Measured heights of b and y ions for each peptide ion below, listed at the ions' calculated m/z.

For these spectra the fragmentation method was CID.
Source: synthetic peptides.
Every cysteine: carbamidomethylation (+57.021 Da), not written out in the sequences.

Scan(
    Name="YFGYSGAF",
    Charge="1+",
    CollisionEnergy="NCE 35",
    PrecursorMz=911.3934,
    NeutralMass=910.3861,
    mass=[294.145, 311.139, 368.160, 381.177, 531.224, 544.240, 601.262, 618.256, 675.277, 746.314, 748.330],
    ab=[2, 7, 18, 9, 16, 6, 23, 15, 18, 100, 5],
    annotation=["y3", "b2", "b3", "y4", "b4", "y5", "y6", "b5", "b6", "b7", "y7"]
)

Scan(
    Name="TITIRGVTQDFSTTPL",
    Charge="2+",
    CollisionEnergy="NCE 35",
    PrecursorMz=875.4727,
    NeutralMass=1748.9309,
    mass=[316.187, 330.202, 431.250, 485.788, 518.282, 543.301, 585.372, 616.835, 642.393, 660.351, 661.341, 665.350, 710.875, 717.883, 741.462, 761.399, 768.407, 780.377, 809.925, 824.949, 842.509, 908.436, 970.568, 1009.484, 1085.595, 1108.552, 1165.573, 1232.663, 1319.695, 1321.675, 1420.743, 1521.791],
    ab=[2, 6, 1, 1, 4, 2, 10, 6, 2, 6, 3, 10, 12, 8, 22, 38, 15, 17, 55, 17, 29, 6, 22, 14, 16, 3, 5, 27, 10, 3, 23, 100],
    annotation=["b3", "y3", "y4", "b9++", "y5", "b10++", "b5", "b11++", "b6", "b12++", "y12++", "y6", "b13++", "y13++", "b7", "b14++", "y14++", "y7", "b15++", "y15++", "b8", "y8", "b9", "y9", "b10", "y10", "y11", "b11", "b12", "y12", "b13", "b14"]
)

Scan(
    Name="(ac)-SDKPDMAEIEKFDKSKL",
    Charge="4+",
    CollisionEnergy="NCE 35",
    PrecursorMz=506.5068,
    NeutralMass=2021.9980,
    mass=[238.166, 347.229, 358.650, 369.213, 369.885, 373.172, 394.168, 412.899, 433.261, 436.578, 458.689, 475.324, 478.559, 480.259, 497.782, 550.952, 554.324, 585.251, 588.610, 590.351, 593.650, 618.845, 631.308, 654.364, 716.292, 717.334, 719.884, 737.419, 774.848, 777.398, 787.329, 825.924, 865.514, 916.372],
    ab=[2, 3, 2, 2, 10, 1, 4, 6, 15, 27, 1, 4, 1, 8, 27, 14, 46, 37, 6, 2, 3, 100, 33, 61, 33, 13, 2, 4, 5, 1, 10, 14, 2, 7],
    annotation=["y4++", "y3", "b6++", "y6++", "y9+++", "b3", "b7++", "y10+++", "y7++", "y11+++", "b8++", "y4", "b12+++", "y12+++", "y8++", "y14+++", "y9++", "b5", "b15+++", "y5", "y15+++", "y10++", "b16+++", "y11++", "b6", "b12++", "y12++", "y6", "b13++", "y13++", "b7", "y14++", "y7", "b8"]
)

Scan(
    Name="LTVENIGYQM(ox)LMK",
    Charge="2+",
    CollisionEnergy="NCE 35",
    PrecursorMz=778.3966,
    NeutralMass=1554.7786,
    mass=[278.153, 391.237, 443.250, 500.254, 538.273, 557.293, 621.797, 666.331, 670.377, 671.331, 721.855, 727.398, 829.395, 886.416, 890.462, 999.500, 1018.520, 1113.543, 1165.556, 1242.586, 1278.640, 1341.654, 1409.680],
    ab=[3, 3, 4, 2, 8, 6, 3, 13, 21, 21, 4, 4, 15, 100, 4, 17, 4, 21, 3, 11, 5, 3, 8],
    annotation=["y2", "y3", "b4", "y8++", "y4", "b5", "y10++", "y5", "b6", "y11++", "y12++", "b7", "y6", "y7", "b8", "y8", "b9", "y9", "b10", "y10", "b11", "y11", "b12"]
)

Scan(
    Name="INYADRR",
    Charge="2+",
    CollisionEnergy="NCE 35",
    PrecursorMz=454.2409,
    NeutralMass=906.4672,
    mass=[175.119, 228.134, 259.146, 331.220, 340.677, 391.198, 397.699, 446.247, 462.235, 517.284, 577.262, 680.347, 733.363],
    ab=[22, 17, 10, 100, 10, 12, 12, 9, 3, 5, 41, 4, 7],
    annotation=["y1", "b2", "y4++", "y2", "y5++", "b3", "y6++", "y3", "b4", "y4", "b5", "y5", "b6"]
)

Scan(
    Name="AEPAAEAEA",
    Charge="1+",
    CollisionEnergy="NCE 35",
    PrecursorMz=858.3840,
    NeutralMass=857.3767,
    mass=[298.140, 369.177, 440.214, 490.214, 561.251, 569.257, 640.294, 769.336, 787.347],
    ab=[5, 9, 9, 1, 2, 28, 47, 100, 6],
    annotation=["b3", "b4", "b5", "y5", "y6", "b6", "b7", "b8", "y8"]
)

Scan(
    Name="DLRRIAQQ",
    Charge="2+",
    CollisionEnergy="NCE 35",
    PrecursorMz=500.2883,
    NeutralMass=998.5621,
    mass=[386.233, 427.254, 442.775, 615.357],
    ab=[2, 5, 100, 1],
    annotation=["y6++", "b7++", "y7++", "y5"]
)

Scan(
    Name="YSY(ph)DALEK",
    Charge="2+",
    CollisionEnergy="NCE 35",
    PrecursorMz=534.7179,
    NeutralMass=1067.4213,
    mass=[251.103, 276.155, 288.155, 389.239, 453.186, 460.277, 494.132, 575.304, 609.159, 680.196, 793.280, 818.333, 905.365, 922.323],
    ab=[18, 9, 7, 10, 15, 23, 7, 15, 16, 4, 4, 100, 73, 8],
    annotation=["b2", "y2", "y5++", "y3", "y7++", "y4", "b3", "y5", "b4", "b5", "b6", "y6", "y7", "b7"]
)

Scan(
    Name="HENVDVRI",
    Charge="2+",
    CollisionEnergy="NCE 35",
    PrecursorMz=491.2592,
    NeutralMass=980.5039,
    mass=[267.109, 288.203, 358.208, 381.152, 387.271, 425.712, 480.220, 502.298, 595.247, 601.367, 694.315, 715.410, 844.452],
    ab=[14, 1, 3, 2, 100, 6, 3, 3, 79, 3, 1, 21, 10],
    annotation=["b2", "y2", "y6++", "b3", "y3", "b7++", "b4", "y4", "b5", "y5", "b6", "y6", "y7"]
)